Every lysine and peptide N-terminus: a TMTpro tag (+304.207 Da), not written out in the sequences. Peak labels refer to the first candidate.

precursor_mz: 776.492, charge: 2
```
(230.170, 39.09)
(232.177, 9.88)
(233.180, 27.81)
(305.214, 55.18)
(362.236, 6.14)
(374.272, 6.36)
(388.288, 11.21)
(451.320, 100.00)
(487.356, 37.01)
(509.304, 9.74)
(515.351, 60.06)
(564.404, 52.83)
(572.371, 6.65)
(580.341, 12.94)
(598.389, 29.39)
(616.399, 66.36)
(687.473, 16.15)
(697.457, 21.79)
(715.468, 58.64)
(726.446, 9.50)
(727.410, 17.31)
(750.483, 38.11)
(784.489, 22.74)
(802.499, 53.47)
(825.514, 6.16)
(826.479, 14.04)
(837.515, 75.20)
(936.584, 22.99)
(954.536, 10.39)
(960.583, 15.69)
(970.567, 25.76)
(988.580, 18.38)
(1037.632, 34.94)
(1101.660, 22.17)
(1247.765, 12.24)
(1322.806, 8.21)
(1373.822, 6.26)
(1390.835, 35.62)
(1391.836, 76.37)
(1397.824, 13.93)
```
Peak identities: 305.214: intact tag, 374.272: a1, 451.320: y1, 487.356: a2, 515.351: b2, 564.404: y2, 598.389: b3-H2O, 616.399: b3, 687.473: a4, 697.457: b4-H2O, 715.468: b4, 750.483: y3, 784.489: b5-H2O, 802.499: b5, 837.515: y4, 936.584: y5, 960.583: a6, 970.567: b6-H2O, 988.580: b6, 1037.632: y6, 1101.660: b7
Rank 1: PITVSWLK (99%)
Modified residues: only the fixed ones | Elemental formula: C62[13C]14H124N12[15N]4O17 | Calculated mass: 1550.9681 Da | Explained intensity: 71% | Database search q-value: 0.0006 | Protein match: Immunoglobulin heavy constant mu (Ighm, P01872) | Precursor neutral mass: 1550.969 Da

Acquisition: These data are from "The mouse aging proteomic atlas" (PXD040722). Species: Mus musculus. Sample details: strain: C57BL/6J; genotype: wild type; mixed in run: ages 6, 15, 24 and 30 months. For digestion, trypsin was used. Data were collected on Orbitrap Fusion Lumos.